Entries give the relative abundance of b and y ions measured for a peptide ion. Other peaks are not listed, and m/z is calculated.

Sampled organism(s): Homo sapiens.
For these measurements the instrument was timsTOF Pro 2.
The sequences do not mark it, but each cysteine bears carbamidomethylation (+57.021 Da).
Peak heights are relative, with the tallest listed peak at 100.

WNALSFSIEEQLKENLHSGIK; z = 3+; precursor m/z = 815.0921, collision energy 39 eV
301.130 | 78 [b2]
372.167 | 58 [b3]
485.251 | 53 [b4]
572.283 | 68 [b5]
819.446 | 79 [y14²⁺]
862.963 | 90 [y15²⁺]
897.479 | 26 [y8]
980.013 | 61 [y17²⁺]
1036.555 | 55 [y18²⁺]
1072.073 | 100 [y19²⁺]
1129.095 | 58 [y20²⁺]
1149.082 | 82 [b20²⁺]

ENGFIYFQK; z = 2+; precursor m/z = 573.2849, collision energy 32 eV
275.171 | 88 [y2]
422.240 | 46 [y3]
585.303 | 100 [y4]
698.387 | 91 [y5]
845.456 | 58 [y6]
902.477 | 14 [y7]

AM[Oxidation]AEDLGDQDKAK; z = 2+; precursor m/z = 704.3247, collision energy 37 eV
761.379 | 100 [y7]
874.463 | 80 [y8]
989.490 | 67 [y9]
1062.404 | 36 [b10]
1118.532 | 86 [y10]
1189.570 | 71 [y11]